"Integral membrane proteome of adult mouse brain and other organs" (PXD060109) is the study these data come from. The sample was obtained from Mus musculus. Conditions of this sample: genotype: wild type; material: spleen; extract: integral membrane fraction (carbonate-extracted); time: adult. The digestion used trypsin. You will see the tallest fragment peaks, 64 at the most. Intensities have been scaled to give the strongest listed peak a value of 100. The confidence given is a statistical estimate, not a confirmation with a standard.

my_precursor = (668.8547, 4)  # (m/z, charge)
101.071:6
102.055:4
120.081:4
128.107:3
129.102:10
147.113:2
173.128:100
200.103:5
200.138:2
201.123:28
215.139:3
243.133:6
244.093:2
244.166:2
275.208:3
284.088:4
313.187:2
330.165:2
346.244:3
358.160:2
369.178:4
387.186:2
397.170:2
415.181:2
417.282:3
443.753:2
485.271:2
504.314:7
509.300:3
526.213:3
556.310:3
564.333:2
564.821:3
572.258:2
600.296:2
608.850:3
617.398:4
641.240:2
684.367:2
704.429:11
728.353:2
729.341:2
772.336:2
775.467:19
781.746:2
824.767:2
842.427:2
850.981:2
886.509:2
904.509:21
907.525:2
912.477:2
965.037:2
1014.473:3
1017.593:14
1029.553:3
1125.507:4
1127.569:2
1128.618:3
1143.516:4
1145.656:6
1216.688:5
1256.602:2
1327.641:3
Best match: SLEGDLEDLKDQIAQLEASLSAAKK - 99%
Theoretical neutral mass: 2671.3916 Da; Precursor error: -0.7 ppm; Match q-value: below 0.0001; Protein: Lamin-B1 (Lmnb1, P14733); Protein positions: 159-183; Protein's organism: Mus musculus; Precursor neutral mass: 2671.390 Da
Peak annotations: imm. Q (101.071); imm. E (102.055); y1-H2O (129.102); y1 (147.113); a2 (173.128); internal AQ (200.103); internal AK (200.138); b2 (201.123); internal LE-CO (215.139); internal LE (243.133); internal DQ (244.093); y2 (275.208); internal QIA (313.187); b3 (330.165); y3 (346.244); internal DLE (358.160); b4-H2O (369.178); b4 (387.186); internal LEGD (415.181); y4 (417.282); y9-H2O++ (443.753); internal LKDQ (485.271); y5 (504.314); y10++ (509.300); y11-NH3++ (564.821); y12++ (608.850); y6 (617.398); y7 (704.429); y8 (775.467); y22+++ (781.746); y23+++ (824.767); y16++ (850.981); y9 (904.509); y17++ (907.525); y18++ (965.037); y10 (1017.593); y19++ (1029.553); y11-NH3 (1128.618); y11 (1145.656); y12 (1216.688)